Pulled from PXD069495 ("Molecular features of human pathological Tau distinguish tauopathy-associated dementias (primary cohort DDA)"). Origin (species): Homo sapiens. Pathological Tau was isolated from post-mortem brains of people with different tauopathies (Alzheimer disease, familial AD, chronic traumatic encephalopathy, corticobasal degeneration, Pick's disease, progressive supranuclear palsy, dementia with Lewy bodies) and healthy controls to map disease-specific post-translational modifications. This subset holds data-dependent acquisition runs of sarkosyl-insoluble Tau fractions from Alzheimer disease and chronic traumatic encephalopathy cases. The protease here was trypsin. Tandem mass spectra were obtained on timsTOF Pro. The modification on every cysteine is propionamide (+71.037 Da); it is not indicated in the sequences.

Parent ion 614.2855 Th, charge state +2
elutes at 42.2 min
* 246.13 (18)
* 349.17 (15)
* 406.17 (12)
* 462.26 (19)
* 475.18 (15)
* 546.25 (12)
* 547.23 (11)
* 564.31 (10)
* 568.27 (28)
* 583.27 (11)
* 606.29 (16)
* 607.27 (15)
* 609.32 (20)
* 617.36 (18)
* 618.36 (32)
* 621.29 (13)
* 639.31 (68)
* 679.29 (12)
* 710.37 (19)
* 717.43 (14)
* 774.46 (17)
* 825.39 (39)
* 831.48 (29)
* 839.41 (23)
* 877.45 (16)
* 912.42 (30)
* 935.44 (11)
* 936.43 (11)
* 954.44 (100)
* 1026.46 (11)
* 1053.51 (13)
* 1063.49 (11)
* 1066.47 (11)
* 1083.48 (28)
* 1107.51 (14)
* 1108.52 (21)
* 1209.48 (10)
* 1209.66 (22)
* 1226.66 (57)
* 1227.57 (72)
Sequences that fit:
* CVDETFLDSK [confident]
PTMs: only the fixed ones
Chemical formula: C52H82N12O20S
Calculated mass: 1226.5489 Da
Error: +6.1 ppm
Residues whose order the peaks leave open: D8-K10
Annotation: y8 at 954.44, y7 at 839.41, y5 at 609.32, y4 at 462.26, y6 at 710.37, a2 at 246.13, y3 at 349.17, y9 at 1053.51, y8-H2O at 936.43